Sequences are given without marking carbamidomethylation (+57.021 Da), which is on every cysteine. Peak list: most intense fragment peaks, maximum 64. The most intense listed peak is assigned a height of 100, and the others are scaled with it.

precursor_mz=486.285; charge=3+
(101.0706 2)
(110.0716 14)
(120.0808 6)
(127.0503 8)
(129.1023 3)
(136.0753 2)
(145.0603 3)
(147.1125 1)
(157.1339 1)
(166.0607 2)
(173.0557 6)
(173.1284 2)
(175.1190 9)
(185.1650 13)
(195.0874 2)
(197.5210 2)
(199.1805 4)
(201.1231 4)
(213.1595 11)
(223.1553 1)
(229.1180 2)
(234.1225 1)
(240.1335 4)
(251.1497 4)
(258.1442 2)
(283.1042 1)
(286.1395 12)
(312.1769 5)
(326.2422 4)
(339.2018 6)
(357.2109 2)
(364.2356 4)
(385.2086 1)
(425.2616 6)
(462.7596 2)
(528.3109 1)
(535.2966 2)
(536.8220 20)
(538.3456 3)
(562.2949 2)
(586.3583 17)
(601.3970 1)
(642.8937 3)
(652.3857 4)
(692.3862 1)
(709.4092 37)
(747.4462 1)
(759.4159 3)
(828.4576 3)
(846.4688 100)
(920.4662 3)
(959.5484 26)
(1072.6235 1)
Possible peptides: {"GDLVLIHGNILHR": "secure, 99%"}
Mods: none | Intensity explained: 83% | Protein match: Phytanoyl-CoA dioxygenase (SMACR_04372, A0A8S8ZDE0) | Position in protein: 273-285 | Measured neutral mass: 1455.833 Da | Residues the ladder does not order: G1-D2
Matched peaks: 846.4688: y(7); 709.4092: y(6); 959.5484: y(8); 536.8220: y(9)^2+; 586.3583: y(10)^2+; 110.0716: Imm-H; 185.1650: int. LV-CO; 286.1395: b(3); 213.1595: int. LV; 175.1190: y(1); 173.0557: b(2); 425.2616: y(3); 312.1769: y(2); 652.3857: y(5); 251.1497: int. IH; 201.1231: int. DL-CO; 364.2356: int. LIH; 326.2422: int. LVL; 642.8937: y(11)^2+; 145.0603: a(2); 538.3456: y(4); 229.1180: int. DL; 195.0874: int. HG; 258.1442: a(3); 357.2109: a(4); 223.1553: int. IH-CO; 692.3862: y(6)-NH3; 528.3109: y(9)-NH3^2+; 385.2086: b(4)

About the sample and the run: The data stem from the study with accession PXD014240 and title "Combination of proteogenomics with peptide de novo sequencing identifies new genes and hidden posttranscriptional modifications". The biological source of the sample is Sordaria macrospora. Sample details: strain: R19027 (wild type); genotype: wild type; genome: PRJNA391581; material: mycelium; time: 7 days; medium: BMM liquid medium; method: trypsin digestion, pH 8. The protein sample was treated with trypsin for digestion.